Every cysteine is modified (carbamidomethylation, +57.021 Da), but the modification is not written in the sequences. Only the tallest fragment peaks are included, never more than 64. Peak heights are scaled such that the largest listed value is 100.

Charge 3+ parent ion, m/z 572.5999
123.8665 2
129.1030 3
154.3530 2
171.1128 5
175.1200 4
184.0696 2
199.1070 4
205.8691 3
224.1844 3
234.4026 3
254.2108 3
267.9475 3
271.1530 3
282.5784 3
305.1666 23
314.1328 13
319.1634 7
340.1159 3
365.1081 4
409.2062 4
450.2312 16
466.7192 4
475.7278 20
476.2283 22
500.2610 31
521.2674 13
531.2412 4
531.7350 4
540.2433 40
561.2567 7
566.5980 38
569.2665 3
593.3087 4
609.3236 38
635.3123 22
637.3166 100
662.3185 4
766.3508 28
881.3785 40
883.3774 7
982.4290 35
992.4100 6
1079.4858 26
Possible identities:
1. NRTQHPTDMNATSSR: 99%
Molecular formula: C66H110N26O26S | Theoretical neutral mass: 1714.7805 Da | Protein: Kinesin-like protein KIF18A (KIF18A, Q8NI77) | Location: 213-227 | Protein's organism: Homo sapiens | Observed mass: 1714.778 Da | Order taken from the database: N1-R2, T3-Q4, T12-S14
Matched peaks:
123.8665 2 ?
129.1030 3 ?
154.3530 2 ?
171.1128 5 int PT-28
175.1200 4 y1
184.0696 2 ?
199.1070 4 int PT
205.8691 3 ?
224.1844 3 ?
234.4026 3 ?
254.2108 3 ?
267.9475 3 ?
271.1530 3 b2
282.5784 3 ?
305.1666 23 ?
314.1328 13 int PTD
319.1634 7 b5^2+
340.1159 3 ?
365.1081 4 ?
409.2062 4 b7-18^2+
450.2312 16 y4
466.7192 4 b8-18^2+
475.7278 20 b8^2+
476.2283 22 b8^2+ M+1
500.2610 31 b4
521.2674 13 y5
531.2412 4 y10-18^2+
531.7350 4 y10-17^2+
540.2433 40 y10^2+
561.2567 7 ?
566.5980 38 p-18^3+
569.2665 3 ?
593.3087 4 ?
609.3236 38 a5
635.3123 22 y6
637.3166 100 b5
662.3185 4 ?
766.3508 28 y7
881.3785 40 y8
883.3774 7 ?
982.4290 35 y9
992.4100 6 ?
1079.4858 26 y10

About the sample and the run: Species of origin: Homo sapiens. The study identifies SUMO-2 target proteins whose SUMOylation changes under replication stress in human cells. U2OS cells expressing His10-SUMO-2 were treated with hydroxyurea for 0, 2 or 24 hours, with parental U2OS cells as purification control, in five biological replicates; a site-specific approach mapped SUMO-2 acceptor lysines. Recorded for this sample: strain: U2OS; treatment: hydroxyurea; time: 24 h; extract: His10-SUMO-2 conjugate purification (denaturing). Proteins were subjected to digestion with trypsin. These are HCD spectra.